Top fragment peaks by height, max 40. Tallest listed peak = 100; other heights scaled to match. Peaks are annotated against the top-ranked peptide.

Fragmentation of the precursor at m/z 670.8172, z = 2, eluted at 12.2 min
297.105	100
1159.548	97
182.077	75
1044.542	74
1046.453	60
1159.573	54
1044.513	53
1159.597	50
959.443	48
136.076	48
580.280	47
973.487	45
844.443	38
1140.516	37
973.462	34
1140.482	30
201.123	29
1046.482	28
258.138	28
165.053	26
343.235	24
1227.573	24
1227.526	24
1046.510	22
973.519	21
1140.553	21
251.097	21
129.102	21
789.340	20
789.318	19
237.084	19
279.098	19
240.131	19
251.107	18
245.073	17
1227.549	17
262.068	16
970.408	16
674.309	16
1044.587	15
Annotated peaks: 182.077 -> y1 +Y, 297.105 -> y2 +D, 970.408 -> y8, 1140.516 -> y10 +GL, 1227.549 -> y11 +S, 201.123 -> b2 +IS, 258.138 -> b3 +G, 844.443 -> b8, 973.487 -> b9 +E, 1044.513 -> b10 +A, 1159.548 -> b11 +D, 580.280 -> b11++, 279.098 -> y2-H2O, 240.131 -> b3-H2O, 245.073 -> int. ED, 343.235 -> int. LKT, 136.076 -> imm Y
Proposed peptide: ISGLKTEDEADY
Confidence in the match: 99%
Share of listed intensity explained: 51% | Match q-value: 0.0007 | Protein: Immunoglobulin lambda variable 6-57 (IGLV6-57, P01721) | Measured neutral mass: 1339.620 Da

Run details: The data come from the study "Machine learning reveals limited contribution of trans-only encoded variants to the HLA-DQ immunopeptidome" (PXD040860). Species sampled: Homo sapiens. Recorded for this sample: run type: fraction series; strain: IHW09031; material: HLA-homozygous B lymphoblastoid cells; medium: RPMI with 15% fetal bovine serum and sodium pyruvate; extract: HLA-DQ-bound peptides (SPVL3 antibody affinity eluate); fraction: RP-HPLC fraction 19. There was no protease digestion in this experiment. Acquisition instrument: TripleTOF 5600.